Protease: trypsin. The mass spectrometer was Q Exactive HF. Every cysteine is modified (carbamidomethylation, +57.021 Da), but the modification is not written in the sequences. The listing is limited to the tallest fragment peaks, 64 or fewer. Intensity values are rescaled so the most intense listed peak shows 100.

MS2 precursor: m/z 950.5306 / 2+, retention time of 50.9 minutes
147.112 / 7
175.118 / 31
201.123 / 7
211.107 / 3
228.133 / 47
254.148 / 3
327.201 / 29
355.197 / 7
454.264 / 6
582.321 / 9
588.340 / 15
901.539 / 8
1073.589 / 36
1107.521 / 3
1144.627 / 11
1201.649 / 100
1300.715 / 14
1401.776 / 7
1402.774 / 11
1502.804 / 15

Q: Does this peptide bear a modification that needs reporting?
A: Negative.

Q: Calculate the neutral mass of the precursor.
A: 1899.047 Da, from (m/z − 1.00728) × 2.

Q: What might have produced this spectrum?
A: VQVATTVGAGDTLVAGTIAR
Conf.: very strong, 99%

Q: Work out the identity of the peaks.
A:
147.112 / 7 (n/a)
175.118 / 31 (y1)
201.123 / 7 (internal-TV)
211.107 / 3 (b2-17)
228.133 / 47 (b2)
254.148 / 3 (n/a)
327.201 / 29 (b3)
355.197 / 7 (n/a)
454.264 / 6 (n/a)
582.321 / 9 (b6-18)
588.340 / 15 (y6)
901.539 / 8 (y9)
1073.589 / 36 (y11)
1107.521 / 3 (n/a)
1144.627 / 11 (y12)
1201.649 / 100 (y13)
1300.715 / 14 (y14)
1401.776 / 7 (n/a)
1402.774 / 11 (n/a)
1502.804 / 15 (y16)